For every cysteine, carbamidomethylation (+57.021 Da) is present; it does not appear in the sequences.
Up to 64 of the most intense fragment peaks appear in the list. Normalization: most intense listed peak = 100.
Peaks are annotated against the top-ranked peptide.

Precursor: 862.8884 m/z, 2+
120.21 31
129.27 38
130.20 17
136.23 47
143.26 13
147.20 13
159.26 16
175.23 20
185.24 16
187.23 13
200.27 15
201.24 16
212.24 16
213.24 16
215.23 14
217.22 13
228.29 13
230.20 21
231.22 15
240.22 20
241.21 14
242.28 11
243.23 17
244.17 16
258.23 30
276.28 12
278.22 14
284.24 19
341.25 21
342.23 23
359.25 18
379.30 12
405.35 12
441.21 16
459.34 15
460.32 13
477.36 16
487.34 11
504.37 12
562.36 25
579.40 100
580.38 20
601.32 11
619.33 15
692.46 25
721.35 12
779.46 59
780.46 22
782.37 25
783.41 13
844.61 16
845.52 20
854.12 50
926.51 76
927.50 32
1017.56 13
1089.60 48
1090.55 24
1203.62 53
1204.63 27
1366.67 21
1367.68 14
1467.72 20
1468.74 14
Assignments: 175.23 -> y1 +R | 579.40 -> y4 +PFC | 692.46 -> y5 +L | 779.46 -> y6 +S | 926.51 -> y7 +F | 1089.60 -> y8 +Y | 1203.62 -> y9 +N | 1366.67 -> y10 +Y | 1467.72 -> y11 +T | 258.23 -> b2 +QE | 359.25 -> b3 +T | 562.36 -> y4-NH3 | 240.22 -> b2-H2O | 341.25 -> b3-H2O | 342.23 -> b3-NH3 | 504.37 -> b4-H2O | 619.33 -> b5-NH3 | 782.37 -> b6-NH3 | 230.20 -> a2 | 854.12 -> p-H2O^2 | 120.21 -> immonium F | 136.23 -> immonium Y | 580.38 -> y4+i | 780.46 -> y6+i | 783.41 -> b6-NH3+i | 927.50 -> y7+i | 1090.55 -> y8+i | 1204.63 -> y9+i | 1367.68 -> y10+i | 1468.74 -> y11+i
Likeliest peptide: QETYNYFSLPFCR
P(correct): 99%
Chemical formula: C79H109N19O23S
Monoisotopic mass: 1723.7664 Da
Error: -2.4 ppm
Intensity explained: 64%
Backbone bonds with an ion: 9 of 12
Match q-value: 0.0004
Species: Exaiptasia diaphana
Precursor neutral mass: 1723.762 Da
Stretches of unproven order: Q1-E2, P10-C12

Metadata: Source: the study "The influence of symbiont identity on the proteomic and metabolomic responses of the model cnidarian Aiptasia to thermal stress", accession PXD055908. Organism of origin: Exaiptasia diaphana. Proteins were proteolysed with trypsin. Instrument and fragmentation method: Orbitrap Fusion Lumos, HCD. Fragment tolerance: 0.5 m/z.